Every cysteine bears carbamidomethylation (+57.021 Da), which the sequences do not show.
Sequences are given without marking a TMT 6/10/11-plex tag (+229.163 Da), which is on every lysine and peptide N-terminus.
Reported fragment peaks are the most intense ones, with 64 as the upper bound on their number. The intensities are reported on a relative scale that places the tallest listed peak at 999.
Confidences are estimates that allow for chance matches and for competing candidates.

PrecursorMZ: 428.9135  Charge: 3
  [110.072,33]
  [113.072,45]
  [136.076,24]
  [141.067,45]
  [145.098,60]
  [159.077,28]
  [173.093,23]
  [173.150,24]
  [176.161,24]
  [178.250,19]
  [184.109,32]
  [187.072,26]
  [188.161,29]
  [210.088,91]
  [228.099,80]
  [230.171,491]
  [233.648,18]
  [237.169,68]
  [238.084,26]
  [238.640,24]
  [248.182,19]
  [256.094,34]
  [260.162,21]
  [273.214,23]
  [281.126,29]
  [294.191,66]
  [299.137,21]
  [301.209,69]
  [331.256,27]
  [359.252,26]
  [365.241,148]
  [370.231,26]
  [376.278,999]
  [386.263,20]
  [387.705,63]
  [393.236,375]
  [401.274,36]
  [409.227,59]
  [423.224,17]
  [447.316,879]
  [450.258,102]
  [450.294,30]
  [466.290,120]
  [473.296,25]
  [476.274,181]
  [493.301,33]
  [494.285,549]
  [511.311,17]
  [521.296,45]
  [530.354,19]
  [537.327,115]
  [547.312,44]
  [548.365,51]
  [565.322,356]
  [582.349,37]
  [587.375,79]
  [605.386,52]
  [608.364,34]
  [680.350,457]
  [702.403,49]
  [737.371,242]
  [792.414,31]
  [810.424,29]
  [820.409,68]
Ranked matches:
1. YTADGTAK: near certain, 99%
Chemical formula: C51[13C]8H95N11[15N]2O18
Theoretical neutral mass: 1283.7127 Da
Mass error: +4.6 ppm
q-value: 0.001
Organism: Desulfitobacterium hafniense
Matched peaks: 376.278 is y1; 447.316 is y2; 494.285 is b2; 230.171 is tag ion; 680.350 is b4; 393.236 is b1; 565.322 is b3; 737.371 is b5; 476.274 is b2-H2O; 365.241 is a1; 466.290 is a2; 537.327 is a3; 587.375 is y4-H2O; 820.409 is b6-H2O; 294.191 is y4-H2O(2+); 145.098 is internal-TA-CO; 605.386 is y4; 548.365 is y3; 702.403 is y5-H2O; 141.067 is internal-GT-H2O; 547.312 is b3-H2O; 159.077 is internal-GT; 359.252 is y1-NH3; 187.072 is internal-AD; 136.076 is imm. Y; 173.093 is internal-TA; 530.354 is y3-H2O

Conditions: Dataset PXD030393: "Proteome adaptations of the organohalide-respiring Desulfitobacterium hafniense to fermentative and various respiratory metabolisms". The specimen is from Desulfitobacterium hafniense DCB-2. Conditions of this sample: strain: DCB-2; material: cells; extract: OFF-Gel peptide fraction; fraction: 04. The peptides result from digestion with trypsin. The fragmentation method was HCD, and the measurements were made on Orbitrap Fusion Lumos.